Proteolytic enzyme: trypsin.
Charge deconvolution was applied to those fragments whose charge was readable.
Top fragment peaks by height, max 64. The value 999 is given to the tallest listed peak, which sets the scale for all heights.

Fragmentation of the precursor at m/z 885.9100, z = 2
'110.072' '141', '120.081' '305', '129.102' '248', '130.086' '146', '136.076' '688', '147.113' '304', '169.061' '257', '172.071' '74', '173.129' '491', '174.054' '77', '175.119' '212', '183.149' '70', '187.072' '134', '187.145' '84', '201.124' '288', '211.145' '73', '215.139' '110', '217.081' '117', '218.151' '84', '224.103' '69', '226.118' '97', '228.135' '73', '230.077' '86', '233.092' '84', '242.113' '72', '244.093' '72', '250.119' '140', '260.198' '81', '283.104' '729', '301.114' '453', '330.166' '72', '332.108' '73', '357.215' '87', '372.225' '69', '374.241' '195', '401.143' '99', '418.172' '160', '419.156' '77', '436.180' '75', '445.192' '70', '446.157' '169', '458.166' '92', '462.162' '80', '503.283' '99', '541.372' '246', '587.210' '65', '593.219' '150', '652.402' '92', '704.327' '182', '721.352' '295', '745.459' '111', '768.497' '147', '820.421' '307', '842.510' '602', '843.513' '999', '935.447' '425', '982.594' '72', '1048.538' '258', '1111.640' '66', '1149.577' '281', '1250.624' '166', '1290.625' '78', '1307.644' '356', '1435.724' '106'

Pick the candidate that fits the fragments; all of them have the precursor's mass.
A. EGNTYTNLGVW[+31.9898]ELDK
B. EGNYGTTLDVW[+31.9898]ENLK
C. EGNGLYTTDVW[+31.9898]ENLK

EGNYGTTLDVW[+31.9898]ENLK, choice B.

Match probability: 90%
Peak annotations: 129.102 y1-H2O | 130.086 y1-NH3 | 136.076 imm. Y | 147.113 y1 | 169.061 b2-H2O | 172.071 int. GN | 187.072 b2 | 187.145 int. TL-CO | 215.139 int. TL | 228.135 int. NL | 244.093 int. EN | 260.198 y2 | 283.104 b3-H2O | 301.114 b3 | 330.166 int. TLD | 357.215 y3-NH3 | 374.241 y3 | 436.180 int. NYGT | 462.162 int. W[+31.9898]EN | 503.283 y4 | 704.327 y5-NH3 | 721.352 y5 | 820.421 y6 | 935.447 y7 | 1048.538 y8 | 1149.577 y9 | 1250.624 y10 | 1290.625 y11-NH3 | 1307.644 y11